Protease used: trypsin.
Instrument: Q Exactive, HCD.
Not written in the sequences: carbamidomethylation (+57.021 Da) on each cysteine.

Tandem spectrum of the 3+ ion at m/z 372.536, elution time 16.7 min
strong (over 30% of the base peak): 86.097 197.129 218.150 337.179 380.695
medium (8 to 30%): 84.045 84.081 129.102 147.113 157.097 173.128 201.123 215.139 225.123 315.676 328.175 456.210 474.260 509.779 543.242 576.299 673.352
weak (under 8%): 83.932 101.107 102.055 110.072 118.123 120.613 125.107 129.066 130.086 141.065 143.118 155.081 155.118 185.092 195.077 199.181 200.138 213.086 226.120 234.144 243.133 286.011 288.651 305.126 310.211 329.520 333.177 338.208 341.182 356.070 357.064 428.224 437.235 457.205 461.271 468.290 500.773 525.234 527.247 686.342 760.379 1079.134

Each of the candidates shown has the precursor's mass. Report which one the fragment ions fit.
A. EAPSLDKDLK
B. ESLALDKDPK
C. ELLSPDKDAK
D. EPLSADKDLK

Option C.

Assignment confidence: 0.99
Peak identities: y1 147.113, y2 218.150, y3 333.177, y4 461.271, y5 576.299, y5²⁺ 288.651, y6 673.352, y6²⁺ 337.179, y7 760.379, y7²⁺ 380.695, y8²⁺ 437.235, y9³⁺ 329.520, b2 243.133, y1-H2O 129.102, y1-NH3 130.086, y2-H2O 200.138, y2-NH3 201.123, y6-H2O²⁺ 328.175, b2-H2O 225.123, b3-H2O 338.208, a1 102.055, a2 215.139, SP-CO internal 157.097, SP internal 185.092, PD internal 213.086, PDK internal 341.182, PDKD internal 456.210, PDKDA internal 527.247, immonium E-H2O 84.045, immonium K-NH3 84.081, immonium L/I 86.097, immonium K 101.107